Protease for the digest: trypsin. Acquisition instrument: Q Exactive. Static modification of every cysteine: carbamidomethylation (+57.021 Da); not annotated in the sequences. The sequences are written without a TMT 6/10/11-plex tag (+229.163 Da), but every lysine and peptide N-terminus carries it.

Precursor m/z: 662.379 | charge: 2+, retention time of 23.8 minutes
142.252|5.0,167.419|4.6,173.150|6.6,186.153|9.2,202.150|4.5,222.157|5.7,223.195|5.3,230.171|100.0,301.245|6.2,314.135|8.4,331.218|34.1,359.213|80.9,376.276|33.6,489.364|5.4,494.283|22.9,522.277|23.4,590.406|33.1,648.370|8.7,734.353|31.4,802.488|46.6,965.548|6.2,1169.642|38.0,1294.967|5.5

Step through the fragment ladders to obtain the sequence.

Neutral precursor mass: 1322.743 Da, from m/z 662.379 at charge 2+.

y-ion ladder, read starting at the C-terminus, from H2O plus a proton (19.018):
y1 376.276: +357.258 = K(+229.16)
y2 489.364: +113.088 = L/I
y3 590.406: +101.042 = T
y5 802.488: +212.082 = a mass that would fit D + P
y6 965.548: +163.060 = Y
Subtracting the last y ion from MH+: 358.20 = E with the terminal +229.16

b series read N-terminus first; origin at a proton (1.007):
b1 359.213: +358.206 = E with the terminal +229.16
b2 522.277: +163.064 = Y
b4 734.353: +212.076 = a mass that would fit D + P
From the final b ion to the full peptide (MH+, water subtracted): 571.39 = a gap of unknown composition

What the steps support is EY[gap 212.076]TLK; they leave the rest open. Leu and Ile weigh the same, so both are written L.

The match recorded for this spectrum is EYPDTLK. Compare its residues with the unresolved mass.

PD accounts for the 212.076 gap (calc. 212.080).
Calculated mass 1322.749 Da; observed 1322.743 Da.

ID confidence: 99%
Peaks accounted for: 230.171 intact tag, 314.135 int(PDT), 331.218 a(1), 359.213 b(1), 376.276 y(1), 489.364 y(2), 494.283 a(2), 522.277 b(2), 590.406 y(3), 734.353 b(4), 802.488 y(5), 965.548 y(6)